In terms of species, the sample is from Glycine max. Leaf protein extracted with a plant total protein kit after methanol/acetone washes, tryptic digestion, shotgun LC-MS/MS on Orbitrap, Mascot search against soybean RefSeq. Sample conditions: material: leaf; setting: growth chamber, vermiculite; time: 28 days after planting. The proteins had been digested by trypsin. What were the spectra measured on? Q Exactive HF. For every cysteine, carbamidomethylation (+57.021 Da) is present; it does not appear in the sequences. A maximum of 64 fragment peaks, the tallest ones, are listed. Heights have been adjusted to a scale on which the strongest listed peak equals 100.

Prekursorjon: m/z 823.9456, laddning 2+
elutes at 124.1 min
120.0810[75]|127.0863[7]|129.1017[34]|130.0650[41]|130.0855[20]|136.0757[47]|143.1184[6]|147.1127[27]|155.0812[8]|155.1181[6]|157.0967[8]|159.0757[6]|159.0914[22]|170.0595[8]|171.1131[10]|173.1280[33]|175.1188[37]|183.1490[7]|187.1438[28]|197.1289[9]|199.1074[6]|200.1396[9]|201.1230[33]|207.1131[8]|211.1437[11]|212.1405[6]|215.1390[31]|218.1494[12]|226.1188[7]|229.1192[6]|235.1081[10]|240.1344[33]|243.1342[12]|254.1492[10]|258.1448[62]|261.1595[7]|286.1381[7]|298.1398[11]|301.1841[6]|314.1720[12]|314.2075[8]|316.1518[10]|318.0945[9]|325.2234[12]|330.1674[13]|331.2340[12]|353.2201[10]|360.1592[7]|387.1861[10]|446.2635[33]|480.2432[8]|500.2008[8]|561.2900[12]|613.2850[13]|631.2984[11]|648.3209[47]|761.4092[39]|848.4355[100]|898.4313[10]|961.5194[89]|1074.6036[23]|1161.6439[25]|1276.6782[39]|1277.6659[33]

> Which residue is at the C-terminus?
Lysine, symbol K.

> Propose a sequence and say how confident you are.
VGTLDSLLSLSDDLAK
Chance of being right: 99%

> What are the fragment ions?
m/z 129.10: a(2)
m/z 130.09: y(1)-NH3
m/z 147.11: y(1)
m/z 157.10: b(2)
m/z 159.08: internal GT
m/z 187.14: internal TL-CO
m/z 197.13: internal TL-H2O
m/z 200.14: y(2)-H2O
m/z 201.12: y(2)-NH3
m/z 215.14: internal TL
m/z 218.15: y(2)
m/z 229.12: internal LD
m/z 240.13: b(3)-H2O
m/z 258.14: b(3)
m/z 298.14: internal LDS-H2O
m/z 314.21: y(3)-NH3
m/z 316.15: internal LDS
m/z 318.09: internal SDD
m/z 330.17: internal TLD
m/z 331.23: y(3)
m/z 353.22: b(4)-H2O
m/z 387.19: internal GTLD
m/z 446.26: y(4)
m/z 561.29: y(5)
m/z 631.30: y(6)-NH3
m/z 648.32: y(6)
m/z 761.41: y(7)
m/z 848.44: y(8)
m/z 961.52: y(9)
m/z 1074.60: y(10)
m/z 1161.64: y(11)
m/z 1276.68: y(12)

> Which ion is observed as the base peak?
m/z 848.4355 represents y(8), namely the last 8 residues (SLSDDLAK), charge 1+.